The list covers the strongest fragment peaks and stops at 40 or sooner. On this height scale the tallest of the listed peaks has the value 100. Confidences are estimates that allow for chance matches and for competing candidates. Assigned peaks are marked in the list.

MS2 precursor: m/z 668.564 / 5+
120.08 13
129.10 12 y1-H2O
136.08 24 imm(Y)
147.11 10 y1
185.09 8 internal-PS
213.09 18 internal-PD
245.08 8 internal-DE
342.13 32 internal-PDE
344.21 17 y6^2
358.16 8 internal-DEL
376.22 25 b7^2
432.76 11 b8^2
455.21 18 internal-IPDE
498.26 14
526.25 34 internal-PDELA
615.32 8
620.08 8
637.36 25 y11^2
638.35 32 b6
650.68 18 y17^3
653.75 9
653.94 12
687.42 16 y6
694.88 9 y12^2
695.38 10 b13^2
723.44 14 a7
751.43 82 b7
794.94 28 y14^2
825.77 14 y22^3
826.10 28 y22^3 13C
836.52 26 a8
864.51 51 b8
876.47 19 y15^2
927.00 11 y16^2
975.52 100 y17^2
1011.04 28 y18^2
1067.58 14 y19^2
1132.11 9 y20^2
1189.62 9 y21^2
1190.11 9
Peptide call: GRPVPMLIPDELAPTYSLDTRSELPSSRLK 0.99
PTMs: none
Backbone bonds with an ion: 15 of 29
Precursor neutral mass: 3337.784 Da
Order not fixed by the main ion series: G1-M6, S17-L18, T20-L24, P25-L29

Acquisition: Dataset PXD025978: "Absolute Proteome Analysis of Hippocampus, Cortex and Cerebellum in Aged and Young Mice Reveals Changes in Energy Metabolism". The origin of the sample is Mus musculus. Sample conditions: strain: C57BL/10J; extract: SDS lysate, MED FASP LysC and trypsin digest. The protease used was trypsin. Fragmentation by HCD; spectra measured on Q Exactive HF.